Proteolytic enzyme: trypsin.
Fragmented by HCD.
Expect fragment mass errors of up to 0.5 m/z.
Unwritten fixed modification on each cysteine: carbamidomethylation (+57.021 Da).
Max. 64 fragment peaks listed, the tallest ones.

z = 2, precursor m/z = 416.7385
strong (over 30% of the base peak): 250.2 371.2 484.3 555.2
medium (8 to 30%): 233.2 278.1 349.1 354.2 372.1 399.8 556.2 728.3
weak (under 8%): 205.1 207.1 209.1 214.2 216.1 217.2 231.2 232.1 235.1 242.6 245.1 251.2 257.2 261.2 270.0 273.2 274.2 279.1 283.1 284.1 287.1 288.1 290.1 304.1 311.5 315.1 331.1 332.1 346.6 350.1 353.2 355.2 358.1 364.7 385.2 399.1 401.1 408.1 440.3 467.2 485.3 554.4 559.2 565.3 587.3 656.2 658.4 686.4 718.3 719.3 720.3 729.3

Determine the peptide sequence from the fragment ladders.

The precursor ion at m/z 416.7385 carries charge 2+, so its neutral mass is 831.462 Da.

Starting from water plus a proton (19.018), the y series reads from the C-terminus:
y2 274.2: +255.2 = a gap (could be R + V, in either order)
y3 371.2: +97.0 = P
y4 484.3: +113.1 = L/I
y5 555.2: +70.9 = A
y6 718.3: +163.1 = Y
Delta (MH+ - last y): 114.2 = N

b series, reading in from the N-terminus, initial value a proton (1.007):
b2 278.1: +277.1 = a gap (could be N + Y, in either order)
b3 349.1: +71.0 = A
b 658.4: +309.3 = a gap, not read here
Remaining mass between the last b ion and MH+ - H2O: 156.1 = R

Across the two ladders, b 658.4 to the complement of y 274.2: 99.1 = V

The matched peptide reads NYAIPVR and has a calculated mass of 831.460 Da. These steps cannot tell L from I.

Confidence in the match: confident, 99%
Identified fragments:
250.2	a2
257.2	y2-NH3
261.2	b2-NH3
274.2	y2
278.1	b2
331.1	b3-H2O
332.1	b3-NH3
349.1	b3
350.1	b3 M+1
353.2	y3-H2O
354.2	y3-NH3
355.2	y3-NH3 M+1
371.2	y3
372.1	y3 M+1
484.3	y4
485.3	y4 M+1
555.2	y5
556.2	y5 M+1
658.4	b6
718.3	y6
719.3	y6 M+1